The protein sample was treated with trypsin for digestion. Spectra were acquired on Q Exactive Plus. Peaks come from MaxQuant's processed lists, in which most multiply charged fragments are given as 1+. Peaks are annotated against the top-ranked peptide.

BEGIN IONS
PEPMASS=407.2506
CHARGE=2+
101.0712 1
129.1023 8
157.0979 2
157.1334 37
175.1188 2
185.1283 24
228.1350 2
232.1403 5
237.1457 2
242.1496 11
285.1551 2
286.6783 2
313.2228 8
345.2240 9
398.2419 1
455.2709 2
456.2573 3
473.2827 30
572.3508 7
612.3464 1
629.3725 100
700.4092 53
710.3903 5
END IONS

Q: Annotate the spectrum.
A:
- y6, 629.3725
- y7, 700.4092
- a2, 157.1334
- y4, 473.2827
- b2, 185.1283
- b3, 242.1496
- y3, 345.2240
- internal-GV-CO, 129.1023
- y5, 572.3508
- y2, 232.1403
- y4-NH3, 456.2573
- y4-H2O, 455.2709
- y1, 175.1188
- internal-GVQ, 285.1551
- internal-VQ, 228.1350
- internal-GV, 157.0979
- y4^2+, 237.1457
- y5^2+, 286.6783
- p-H2O^2+, 398.2419
- y6-NH3, 612.3464
- imm. Q, 101.0712

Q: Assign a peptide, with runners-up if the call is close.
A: LAGVQLGR [confident, 99%]